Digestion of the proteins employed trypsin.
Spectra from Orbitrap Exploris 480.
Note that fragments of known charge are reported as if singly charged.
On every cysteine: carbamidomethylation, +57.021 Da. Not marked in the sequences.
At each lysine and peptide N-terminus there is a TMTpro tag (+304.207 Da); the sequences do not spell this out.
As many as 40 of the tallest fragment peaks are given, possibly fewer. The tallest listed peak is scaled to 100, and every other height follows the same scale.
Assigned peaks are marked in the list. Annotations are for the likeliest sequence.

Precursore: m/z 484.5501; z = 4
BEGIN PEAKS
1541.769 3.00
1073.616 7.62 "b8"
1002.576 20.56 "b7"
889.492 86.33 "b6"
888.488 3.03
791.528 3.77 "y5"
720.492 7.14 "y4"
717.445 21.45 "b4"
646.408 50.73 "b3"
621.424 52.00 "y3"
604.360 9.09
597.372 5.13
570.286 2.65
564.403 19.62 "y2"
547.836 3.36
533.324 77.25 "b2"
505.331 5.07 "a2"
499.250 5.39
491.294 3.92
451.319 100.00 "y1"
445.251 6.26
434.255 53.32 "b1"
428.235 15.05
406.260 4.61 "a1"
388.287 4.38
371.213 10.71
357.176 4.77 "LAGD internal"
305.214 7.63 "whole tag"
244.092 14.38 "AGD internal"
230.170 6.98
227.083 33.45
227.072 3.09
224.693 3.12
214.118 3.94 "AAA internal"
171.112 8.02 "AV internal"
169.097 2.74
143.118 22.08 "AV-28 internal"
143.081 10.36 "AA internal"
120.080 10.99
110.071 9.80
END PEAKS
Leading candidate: EVLAGDIAAAVGLK [99%]
Elemental formula: C75[13C]14H153N17[15N]4O25 | Precursor error: +0.8 ppm | Explained intensity: 80% | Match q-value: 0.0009 | Measured neutral mass: 1934.171 Da